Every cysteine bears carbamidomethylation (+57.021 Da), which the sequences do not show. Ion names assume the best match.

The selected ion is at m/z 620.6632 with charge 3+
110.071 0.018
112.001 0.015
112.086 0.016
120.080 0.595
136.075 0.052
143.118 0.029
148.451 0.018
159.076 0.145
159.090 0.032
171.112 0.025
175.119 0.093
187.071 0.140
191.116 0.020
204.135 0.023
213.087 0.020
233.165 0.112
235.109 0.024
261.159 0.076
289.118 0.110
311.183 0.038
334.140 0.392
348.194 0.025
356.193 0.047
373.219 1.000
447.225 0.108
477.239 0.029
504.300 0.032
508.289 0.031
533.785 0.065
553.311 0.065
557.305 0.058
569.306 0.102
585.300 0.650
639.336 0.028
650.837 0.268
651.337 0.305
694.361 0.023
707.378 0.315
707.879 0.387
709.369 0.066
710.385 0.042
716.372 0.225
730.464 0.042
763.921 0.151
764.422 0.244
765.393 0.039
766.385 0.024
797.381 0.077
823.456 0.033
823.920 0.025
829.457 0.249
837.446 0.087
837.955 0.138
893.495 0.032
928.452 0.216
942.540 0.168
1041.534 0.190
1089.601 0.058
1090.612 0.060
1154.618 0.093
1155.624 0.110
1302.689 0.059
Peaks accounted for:
112.09  R-NH3 immonium
120.08  F immonium
136.08  Y immonium
159.08  a2
175.12  y1
187.07  b2
213.09  int PD
233.17  int FL-CO
235.11  int YA
261.16  int FL
334.14  b3
348.19  int LYA
356.19  y3-NH3
373.22  y3
447.23  b4
477.24  y8²⁺
533.79  y9²⁺
569.31  y10²⁺
585.30  y5
650.84  y11²⁺
651.34  y11²⁺+i
707.38  y12²⁺
707.88  y12²⁺+i
763.92  y13²⁺
764.42  y13²⁺+i
797.38  y7
837.45  y14²⁺
837.96  y14²⁺+i
Peptide: DAFLLYALRPDPDPTR
Assignment confidence: 99%
Modified residues: none; Formula: C85H130N22O25; Calculated monoisotopic mass: 1858.9577 Da; Precursor error: +5.4 ppm

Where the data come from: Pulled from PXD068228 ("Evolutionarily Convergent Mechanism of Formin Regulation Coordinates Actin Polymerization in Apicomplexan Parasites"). The sample originates from Toxoplasma gondii ME49. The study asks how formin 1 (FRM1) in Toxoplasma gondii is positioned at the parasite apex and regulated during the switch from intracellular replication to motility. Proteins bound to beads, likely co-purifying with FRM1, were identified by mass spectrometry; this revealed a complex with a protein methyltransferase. Experimental condition: strain: ME49; extract: in-gel tryptic digest. Cleavage enzyme: trypsin. Instrument used: Orbitrap Eclipse.